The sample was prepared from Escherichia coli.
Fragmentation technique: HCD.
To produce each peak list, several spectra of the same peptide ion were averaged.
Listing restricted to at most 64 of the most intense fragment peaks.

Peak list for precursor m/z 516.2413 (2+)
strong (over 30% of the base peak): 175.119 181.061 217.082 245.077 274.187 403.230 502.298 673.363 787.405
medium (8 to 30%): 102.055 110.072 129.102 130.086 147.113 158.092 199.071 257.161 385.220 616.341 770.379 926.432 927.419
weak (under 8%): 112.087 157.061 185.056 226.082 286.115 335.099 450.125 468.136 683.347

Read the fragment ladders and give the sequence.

For precursor m/z 516.2413 and charge 2+: neutral mass 1030.468 Da.

y ions, from the C-terminus, starting at water plus a proton (19.018):
y1 175.119: +156.101 = R
y2 274.187: +99.068 = V
y3 403.230: +129.043 = E
y4 502.298: +99.068 = V
y5 616.341: +114.043 = N
y6 673.363: +57.022 = G
y7 787.405: +114.042 = N
The last y ion falls 244.07 short of MH+, which corresponds to maybe D + E, or M(+15.99) + P; order not shown

Reading, N- to C-terminus: <244.07>NGNVEVR (unresolved stretches are given as masses).

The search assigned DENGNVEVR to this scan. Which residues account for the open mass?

Gap 244.07 -> DE (244.070)
Calculated mass 1030.468 Da; observed 1030.468 Da.

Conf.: 99%
Peaks accounted for: 217.082 (a2) | 787.405 (y7) | 175.119 (y1) | 274.187 (y2) | 673.363 (y6) | 403.230 (y3) | 245.077 (b2) | 502.298 (y4) | 770.379 (y7-NH3) | 616.341 (y5) | 102.055 (immonium E) | 158.092 (y1-NH3) | 257.161 (y2-NH3) | 385.220 (y3-H2O) | 112.087 (immonium R-NH3) | 286.115 (int. NGN)